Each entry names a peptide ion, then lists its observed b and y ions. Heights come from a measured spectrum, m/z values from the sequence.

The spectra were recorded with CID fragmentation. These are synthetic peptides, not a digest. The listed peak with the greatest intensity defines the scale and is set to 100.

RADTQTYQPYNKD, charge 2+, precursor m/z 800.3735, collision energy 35
    964.45=100.0 b8+
    636.30=40.0 y5+
    836.39=16.0 b7+
    1224.56=15.0 b10+
    1338.61=11.0 b11+
    1257.57=8.0 y10+
    343.17=6.0 b3+
    764.36=6.0 y6+
    376.18=4.0 y3+
    572.28=4.0 b5+
    673.33=4.0 b6+
    733.85=4.0 b12++
    722.32=3.0 y12++
    262.14=2.0 y2+
    1028.47=2.0 y8+
    927.42=1.0 y7+

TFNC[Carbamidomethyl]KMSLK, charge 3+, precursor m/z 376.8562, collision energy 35
    440.72=100.0 y7++
    514.26=35.0 y8++
    249.12=7.0 b2+
    478.27=5.0 y4+
    347.23=4.0 y3+
    383.70=3.0 y6++
    147.11=1.0 y1+
    606.36=1.0 y5+

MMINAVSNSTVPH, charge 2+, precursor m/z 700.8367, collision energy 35
    741.35=100.0 y7+
    840.42=60.0 y8+
    1148.54=58.0 b11+
    253.13=53.0 y2+
    660.32=47.0 b6+
    1025.50=38.0 y10+
    561.25=32.0 b5+
    1049.48=29.0 b10+
    654.32=28.0 y6+
    352.20=27.0 y3+
    569.80=25.0 y11++
    911.46=21.0 y9+
    540.28=19.0 y5+
    1138.59=18.0 y11+
    263.09=13.0 b2+
    453.25=9.0 y4+
    376.17=8.0 b3+
    747.35=8.0 b7+
    1245.60=8.0 b12+
    948.43=7.0 b9+
    490.22=6.0 b4+
    513.25=6.0 y10++
    861.40=6.0 b8+
    635.32=5.0 y12++
    327.66=1.0 y6++
    1269.63=1.0 y12+